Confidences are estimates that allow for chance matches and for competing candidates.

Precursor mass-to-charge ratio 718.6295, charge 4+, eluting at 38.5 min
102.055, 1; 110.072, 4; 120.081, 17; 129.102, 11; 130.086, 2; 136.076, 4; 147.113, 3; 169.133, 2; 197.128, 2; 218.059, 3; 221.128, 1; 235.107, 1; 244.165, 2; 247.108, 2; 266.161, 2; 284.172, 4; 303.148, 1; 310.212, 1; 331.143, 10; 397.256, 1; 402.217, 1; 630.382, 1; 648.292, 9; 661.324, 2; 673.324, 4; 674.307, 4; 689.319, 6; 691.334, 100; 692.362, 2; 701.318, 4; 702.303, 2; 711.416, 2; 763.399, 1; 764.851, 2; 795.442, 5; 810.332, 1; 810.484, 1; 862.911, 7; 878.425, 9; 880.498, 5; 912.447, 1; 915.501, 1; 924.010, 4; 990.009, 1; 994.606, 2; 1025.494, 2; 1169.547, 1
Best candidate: KIFTSDADFSGITNDHKLAVSQVIHK
ID confidence: 99%
Mods: none | Formula: C128H203N35O40 | Monoisotopic mass: 2870.4927 Da | Intensity explained: 32% | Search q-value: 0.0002 | Stretches of unproven order: K1-D6, T13-D15, H16-K17, L18-A19, S21-V23
Assignments: y1 at 147.113, y2 at 284.172, y3 at 397.256, y6 at 711.416, y7 at 810.484, y9 at 994.606, y11^2 at 630.382, y14^2 at 795.442, y16^2 at 880.498, y17^2 at 924.010, b6 at 692.362, b7 at 763.399, b8 at 878.425, b9 at 1025.494, b11 at 1169.547, y1-H2O at 129.102, y1-NH3 at 130.086, y2-H2O at 266.161, y17-NH3^2 at 915.501, Imm-H at 110.072, Imm-F at 120.081

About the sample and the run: Digest: trypsin. MS used: Q Exactive HF-X.